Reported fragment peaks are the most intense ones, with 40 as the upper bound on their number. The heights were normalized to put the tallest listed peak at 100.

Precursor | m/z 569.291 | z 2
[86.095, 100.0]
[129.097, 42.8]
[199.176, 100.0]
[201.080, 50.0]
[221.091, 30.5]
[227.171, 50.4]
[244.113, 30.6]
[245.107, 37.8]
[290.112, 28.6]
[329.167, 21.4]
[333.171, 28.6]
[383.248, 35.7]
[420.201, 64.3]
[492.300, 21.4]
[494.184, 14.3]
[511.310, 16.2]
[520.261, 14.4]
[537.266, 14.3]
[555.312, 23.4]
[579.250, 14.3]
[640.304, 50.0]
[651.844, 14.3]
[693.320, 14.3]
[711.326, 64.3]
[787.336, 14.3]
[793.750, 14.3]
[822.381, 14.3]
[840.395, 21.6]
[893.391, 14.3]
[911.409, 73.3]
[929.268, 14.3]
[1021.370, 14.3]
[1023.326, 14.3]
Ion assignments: 333.171 y3, 420.201 y4, 640.304 y6, 711.326 y7, 911.409 y9, 227.171 b2, 555.312 b6, 693.320 y7-H2O, 893.391 y9-H2O, 199.176 a2, 221.091 internal GY, 86.095 L/I immonium
Rank 1: LLAEAGYSADK
How sure: 99%
Modified residues: none
Elemental formula: C50H80N12O18
Explained intensity: 57%
Cleavages seen: 6 of 10
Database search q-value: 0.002
Observed mass: 1136.567 Da

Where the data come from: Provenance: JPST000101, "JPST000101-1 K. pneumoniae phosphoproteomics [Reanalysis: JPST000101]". Organism(s): Klebsiella pneumoniae. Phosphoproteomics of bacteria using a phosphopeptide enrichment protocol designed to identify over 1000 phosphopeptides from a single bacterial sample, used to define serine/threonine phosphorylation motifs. Digested with trypsin. MS used: TripleTOF 5600.